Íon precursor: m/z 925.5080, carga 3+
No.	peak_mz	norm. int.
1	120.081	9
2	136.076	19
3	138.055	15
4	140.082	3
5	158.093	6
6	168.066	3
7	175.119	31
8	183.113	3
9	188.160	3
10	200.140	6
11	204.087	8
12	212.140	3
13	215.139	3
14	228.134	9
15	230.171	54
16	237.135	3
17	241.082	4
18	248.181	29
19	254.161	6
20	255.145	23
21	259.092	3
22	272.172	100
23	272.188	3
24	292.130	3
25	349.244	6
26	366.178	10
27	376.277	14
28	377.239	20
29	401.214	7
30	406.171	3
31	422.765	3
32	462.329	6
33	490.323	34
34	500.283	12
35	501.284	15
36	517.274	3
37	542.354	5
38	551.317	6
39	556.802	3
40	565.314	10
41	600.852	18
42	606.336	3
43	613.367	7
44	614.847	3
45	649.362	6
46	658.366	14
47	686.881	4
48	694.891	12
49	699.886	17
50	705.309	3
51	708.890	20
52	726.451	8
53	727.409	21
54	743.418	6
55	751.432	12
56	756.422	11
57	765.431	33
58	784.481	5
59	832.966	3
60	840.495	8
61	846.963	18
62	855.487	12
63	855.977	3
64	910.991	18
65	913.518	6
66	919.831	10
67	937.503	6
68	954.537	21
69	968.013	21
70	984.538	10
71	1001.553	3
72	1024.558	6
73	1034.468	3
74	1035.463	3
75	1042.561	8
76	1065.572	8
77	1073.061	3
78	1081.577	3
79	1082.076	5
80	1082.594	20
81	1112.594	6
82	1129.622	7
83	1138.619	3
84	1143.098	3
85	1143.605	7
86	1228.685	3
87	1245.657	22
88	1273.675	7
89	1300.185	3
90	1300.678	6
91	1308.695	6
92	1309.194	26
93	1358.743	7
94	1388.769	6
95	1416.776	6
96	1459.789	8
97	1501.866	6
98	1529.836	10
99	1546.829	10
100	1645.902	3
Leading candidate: (tmt)-FIPREEQVSTLYQNINLVEPR
Estimated confidence: near certain
Monoisotopic mass: 2773.4966 Da; Error: +2.0 ppm; Share of listed intensity explained: 75%; Bond coverage: 17 of 20; Organism: Homo sapiens; Neutral mass: 2773.502 Da
Fragment assignments: immonium F = 120.081, immonium Y = 136.076, y1-NH3 = 158.093, y1 = 175.119, QV-CO internal = 200.140, TL internal = 215.139, QV internal = 228.134, tag ion = 230.171, EE-H2O internal = 241.082, y2-H2O = 254.161, y2-NH3 = 255.145, EE internal = 259.092, y2 = 272.172, YQ internal = 292.130, a1 = 349.244, b1 = 377.239, y3 = 401.214, YQN internal = 406.171, a2 = 462.329, b2 = 490.323, y4 = 500.283, b6 2+ = 501.284, b7-NH3 2+ = 556.802, b7 2+ = 565.314, b8-NH3 2+ = 606.336, y5 = 613.367, b8 2+ = 614.847, b9-H2O 2+ = 649.362, b9 2+ = 658.366, b10-H2O 2+ = 699.886, b10 2+ = 708.890, b4-NH3 = 726.451, y6 = 727.409, b11-H2O 2+ = 756.422, b11 2+ = 765.431, y7 = 840.495, b12 2+ = 846.963, b5-NH3 = 855.487, b13 2+ = 910.991, precursor-NH3 3+ = 919.831, y8-NH3 = 937.503, y8 = 954.537, b14 2+ = 968.013, b6-NH3 = 984.538, b15 2+ = 1024.558, y9-NH3 = 1065.572, b16-NH3 2+ = 1073.061, b16 2+ = 1081.577, b16 2+ M+1 = 1082.076, y9 = 1082.594, b7-NH3 = 1112.594, b7 = 1129.622, y19 2+ = 1143.098, y19 2+ M+1 = 1143.605, b8 = 1228.685, y10 = 1245.657, y11 = 1358.743, a10 = 1388.769, b10 = 1416.776, y12 = 1459.789, y13 = 1546.829, y14 = 1645.902

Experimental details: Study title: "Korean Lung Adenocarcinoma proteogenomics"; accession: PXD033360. The sample analysed here came from Homo sapiens. Recorded for this sample: material: lung tissue; clinical group: never-smoker lung adenocarcinoma without EGFR or ALK alteration; extract: tryptic peptides, high-pH reversed-phase fraction, global proteome; fraction: 4. For digestion, trypsin was used. MS/MS on Q Exactive, fragmentation by HCD.